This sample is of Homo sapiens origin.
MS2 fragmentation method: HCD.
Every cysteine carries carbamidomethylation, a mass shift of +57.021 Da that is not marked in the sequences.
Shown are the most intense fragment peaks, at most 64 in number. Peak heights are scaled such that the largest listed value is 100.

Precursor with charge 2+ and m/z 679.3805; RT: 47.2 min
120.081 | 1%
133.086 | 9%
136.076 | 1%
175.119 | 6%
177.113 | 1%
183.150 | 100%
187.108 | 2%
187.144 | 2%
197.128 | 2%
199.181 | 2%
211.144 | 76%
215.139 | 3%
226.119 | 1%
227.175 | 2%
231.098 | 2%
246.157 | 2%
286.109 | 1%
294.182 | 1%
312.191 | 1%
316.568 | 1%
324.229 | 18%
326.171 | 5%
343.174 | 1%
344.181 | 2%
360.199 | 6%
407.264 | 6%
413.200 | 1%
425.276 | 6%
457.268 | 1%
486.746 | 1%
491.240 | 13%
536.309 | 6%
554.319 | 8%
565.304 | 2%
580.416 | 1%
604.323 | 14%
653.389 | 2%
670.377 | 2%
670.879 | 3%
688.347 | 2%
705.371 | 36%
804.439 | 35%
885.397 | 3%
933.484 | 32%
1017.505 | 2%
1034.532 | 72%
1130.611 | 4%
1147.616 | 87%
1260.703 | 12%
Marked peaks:
y_1	175.119
y_2	246.157
y_3	360.199
y_4	491.240
y_5	604.323
y_6	705.371
y_7	804.439
y_8	933.484
y_9	1034.532
y_10	1147.616
y_11	1260.703
b_2	211.144
b_3	324.229
b_4	425.276
b_5	554.319
b_6	653.389
y_3-NH3	343.174
y_6-NH3	688.347
y_6-H2O++	344.181
y_9-NH3	1017.505
y_10-H2O++	565.304
b_4-H2O	407.264
b_5-H2O	536.309
a_2	183.150
precursor-H2O++	670.377
internal LT-CO	187.144
internal LT-H2O	197.128
internal IL-CO	199.181
internal LT	215.139
internal IL	227.175
internal TE	231.098
internal ILTE	457.268
precursor-H2O++ 13C	670.879
Putative peptide: PILTEVTLMNAR
How sure: 0.99
Mods: none
Molecular formula: C59H104N16O18S
Cleavages seen: 11 of 11
Order taken from the database: none